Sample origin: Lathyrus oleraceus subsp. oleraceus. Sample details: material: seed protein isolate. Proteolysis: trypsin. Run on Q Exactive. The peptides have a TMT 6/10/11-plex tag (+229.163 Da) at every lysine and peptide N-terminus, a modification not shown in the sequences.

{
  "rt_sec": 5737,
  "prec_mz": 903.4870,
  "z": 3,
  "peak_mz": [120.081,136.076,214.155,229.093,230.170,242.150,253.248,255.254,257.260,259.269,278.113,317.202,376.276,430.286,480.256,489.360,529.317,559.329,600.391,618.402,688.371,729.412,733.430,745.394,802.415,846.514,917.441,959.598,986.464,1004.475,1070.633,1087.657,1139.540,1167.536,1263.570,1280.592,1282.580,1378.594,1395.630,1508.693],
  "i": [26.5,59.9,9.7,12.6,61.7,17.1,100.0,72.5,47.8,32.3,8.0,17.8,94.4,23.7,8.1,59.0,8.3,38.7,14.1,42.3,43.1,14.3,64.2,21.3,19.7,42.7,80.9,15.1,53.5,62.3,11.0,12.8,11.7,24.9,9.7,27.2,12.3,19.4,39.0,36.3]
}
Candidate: SIEEGGDSYNNLIQLIDELK
Confidence: 0.75
Runners-up: SIEEGGDSYNNLLQLIDELK (0.25)
Annotated peaks, assuming the first:
mz,ion
136.076,Imm-Y
214.155,internal IQ-CO
229.093,internal NN
230.170,intact tag
242.150,internal IQ
278.113,internal YN
317.202,b1
376.276,y1
430.286,b2
489.360,y2
559.329,b3
600.391,y3-H2O
618.402,y3
688.371,b4
733.430,y4
745.394,b5
802.415,b6
846.514,y5
917.441,b7
959.598,y6
986.464,b8-H2O
1004.475,b8
1070.633,y7-NH3
1087.657,y7
1139.540,a9
1167.536,b9
1263.570,b10-H2O
1378.594,b11-NH3
1395.630,b11